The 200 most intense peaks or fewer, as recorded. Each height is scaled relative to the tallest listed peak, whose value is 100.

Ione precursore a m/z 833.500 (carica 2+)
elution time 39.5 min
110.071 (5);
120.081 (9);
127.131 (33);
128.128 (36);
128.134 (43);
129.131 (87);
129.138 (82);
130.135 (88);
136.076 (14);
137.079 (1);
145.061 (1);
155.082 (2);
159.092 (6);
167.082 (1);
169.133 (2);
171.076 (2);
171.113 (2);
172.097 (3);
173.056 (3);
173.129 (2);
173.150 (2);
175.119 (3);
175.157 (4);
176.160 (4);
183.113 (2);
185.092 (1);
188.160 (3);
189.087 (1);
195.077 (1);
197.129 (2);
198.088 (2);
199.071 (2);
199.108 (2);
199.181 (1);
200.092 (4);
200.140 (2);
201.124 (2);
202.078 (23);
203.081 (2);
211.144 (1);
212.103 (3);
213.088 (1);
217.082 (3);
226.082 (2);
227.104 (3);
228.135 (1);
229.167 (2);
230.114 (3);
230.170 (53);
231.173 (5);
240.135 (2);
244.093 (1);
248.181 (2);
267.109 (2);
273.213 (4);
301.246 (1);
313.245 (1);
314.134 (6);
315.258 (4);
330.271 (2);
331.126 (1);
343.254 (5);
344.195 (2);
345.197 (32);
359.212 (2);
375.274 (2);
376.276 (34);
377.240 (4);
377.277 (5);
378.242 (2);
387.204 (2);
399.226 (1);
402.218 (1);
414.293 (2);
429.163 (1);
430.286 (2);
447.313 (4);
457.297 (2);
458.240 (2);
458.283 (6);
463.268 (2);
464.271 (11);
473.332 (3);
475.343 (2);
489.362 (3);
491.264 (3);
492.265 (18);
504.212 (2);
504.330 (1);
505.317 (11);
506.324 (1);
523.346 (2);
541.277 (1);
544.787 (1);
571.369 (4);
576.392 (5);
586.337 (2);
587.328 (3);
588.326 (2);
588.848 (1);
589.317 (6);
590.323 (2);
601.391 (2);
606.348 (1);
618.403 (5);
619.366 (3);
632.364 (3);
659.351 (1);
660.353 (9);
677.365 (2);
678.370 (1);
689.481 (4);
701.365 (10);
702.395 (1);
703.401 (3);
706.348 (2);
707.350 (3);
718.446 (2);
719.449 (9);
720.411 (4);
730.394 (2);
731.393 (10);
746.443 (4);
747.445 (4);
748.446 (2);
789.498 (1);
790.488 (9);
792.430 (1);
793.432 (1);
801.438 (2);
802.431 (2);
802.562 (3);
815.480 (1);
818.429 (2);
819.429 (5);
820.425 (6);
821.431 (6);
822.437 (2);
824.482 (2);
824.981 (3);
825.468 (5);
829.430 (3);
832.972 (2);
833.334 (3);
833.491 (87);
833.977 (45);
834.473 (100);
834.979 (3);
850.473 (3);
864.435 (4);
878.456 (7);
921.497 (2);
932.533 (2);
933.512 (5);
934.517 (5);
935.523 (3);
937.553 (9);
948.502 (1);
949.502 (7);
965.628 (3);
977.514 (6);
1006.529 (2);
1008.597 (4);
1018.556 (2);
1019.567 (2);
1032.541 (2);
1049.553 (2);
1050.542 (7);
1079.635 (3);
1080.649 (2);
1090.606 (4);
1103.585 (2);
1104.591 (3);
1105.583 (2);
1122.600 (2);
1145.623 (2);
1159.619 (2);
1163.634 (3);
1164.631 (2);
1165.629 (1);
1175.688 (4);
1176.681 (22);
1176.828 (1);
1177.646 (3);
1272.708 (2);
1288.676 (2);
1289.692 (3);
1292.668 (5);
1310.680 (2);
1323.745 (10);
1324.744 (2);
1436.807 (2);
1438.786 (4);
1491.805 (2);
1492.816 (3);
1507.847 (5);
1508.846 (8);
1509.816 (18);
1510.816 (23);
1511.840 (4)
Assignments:
- 376.276: y1 +K[TMT6plex]
- 489.362: y2 +I
- 576.392: y3 +S
- 689.481: y4 +L
- 802.562: y5 +L
- 965.628: y6 +Y
- 1323.745: y9 +NED
- 343.254: b1 +[TMT6plex]-I
- 457.297: b2 +N
- 586.337: b3 +E
- 701.365: b4 +D
- 864.435: b5 +Y
- 977.514: b6 +L
- 1090.606: b7 +L
- 1177.646: b8 +S
- 1159.619: b8-18
- 1272.708: b9-18
- 315.258: a1
- 824.482: p-18^2
- 824.981: p-17^2
- 136.076: imm(Y)
- 230.170: intact tag
- 127.131: reporter
- 128.128: reporter
- 128.134: reporter
- 129.131: reporter
- 129.138: reporter
- 130.135: reporter
- 137.079: imm(Y) isotope
- 231.173: intact tag isotope
- 377.277: y1 isotope
- 1324.744: y9 isotope
Suggested sequence: [TMT6plex]-INEDYLLSIK[TMT6plex] 90%
Modified residues: a TMT 6/10/11-plex tag on the N-terminus and a TMT 6/10/11-plex tag on K10 | Calculated mass: 1664.9755 Da | Matched intensity: 40% | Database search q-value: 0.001 | Source protein: Reverse transcriptase domain-containing protein (AOB46_19195, A0A0N0ZUW6) | Residues: 160-169 | Precursor neutral mass: 1664.985 Da | Order taken from the database: none
Probable second peptide in the scan: [TMT6plex]-DFPAAFATIEK[TMT6plex], charge 2, m/z 834.47; its peaks: b2 492.265, y2 505.317, b3 589.317, y3 618.403, b4 660.353, y4 719.449, b5 731.393, y5 790.488, y6 937.553, b7 949.502, y7 1008.597, b8 1050.542, y8 1079.635, b9 1163.634, y9 1176.681, b10 1292.668

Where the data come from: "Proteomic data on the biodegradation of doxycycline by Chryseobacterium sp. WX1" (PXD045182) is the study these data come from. Species of origin: Chryseobacterium sp. P567. Sample conditions: strain: WX1; material: cells; time: 24 h; medium: doxycycline degradation medium. The protein sample was treated with trypsin for digestion. The fragmentation method was HCD, and the measurements were made on Orbitrap Exploris 480.